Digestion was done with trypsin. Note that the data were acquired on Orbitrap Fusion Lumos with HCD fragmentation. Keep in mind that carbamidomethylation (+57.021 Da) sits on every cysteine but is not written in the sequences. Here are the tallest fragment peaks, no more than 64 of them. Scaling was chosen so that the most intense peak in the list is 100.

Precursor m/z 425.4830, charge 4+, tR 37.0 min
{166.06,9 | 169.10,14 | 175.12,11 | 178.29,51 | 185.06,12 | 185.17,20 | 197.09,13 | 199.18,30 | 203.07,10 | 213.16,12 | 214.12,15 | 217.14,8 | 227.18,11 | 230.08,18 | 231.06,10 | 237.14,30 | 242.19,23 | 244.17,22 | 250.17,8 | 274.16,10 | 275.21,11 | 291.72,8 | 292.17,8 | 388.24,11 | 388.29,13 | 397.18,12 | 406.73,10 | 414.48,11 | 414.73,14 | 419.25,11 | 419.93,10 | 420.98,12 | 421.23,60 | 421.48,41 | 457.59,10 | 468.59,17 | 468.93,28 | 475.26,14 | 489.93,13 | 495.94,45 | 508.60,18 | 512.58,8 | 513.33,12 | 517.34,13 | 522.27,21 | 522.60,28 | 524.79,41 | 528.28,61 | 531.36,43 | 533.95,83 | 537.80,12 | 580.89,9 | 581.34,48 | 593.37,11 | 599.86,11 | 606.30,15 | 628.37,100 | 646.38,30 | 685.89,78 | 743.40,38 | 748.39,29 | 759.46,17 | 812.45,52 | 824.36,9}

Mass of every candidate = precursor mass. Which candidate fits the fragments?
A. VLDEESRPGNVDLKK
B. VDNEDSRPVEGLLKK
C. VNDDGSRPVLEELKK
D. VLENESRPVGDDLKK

C, namely VNDDGSRPVLEELKK. b and y ions with a match: 4 for A, 5 for B, 14 for C and 4 for D.

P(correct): 99%
Assigned peaks: 197.09 b2-NH3, 214.12 b2, 250.17 y4-H2O²⁺, 275.21 y2, 388.29 y3, 419.25 y11³⁺, 420.98 precursor-H2O⁴⁺, 421.23 precursor-NH3⁴⁺, 421.48 precursor-NH3⁴⁺ iso1, 457.59 y12³⁺, 495.94 y13³⁺, 517.34 y4, 533.95 y14³⁺, 599.86 y10²⁺, 628.37 y11²⁺, 646.38 y5, 685.89 y12²⁺, 743.40 y13²⁺, 759.46 y6, 824.36 b8-NH3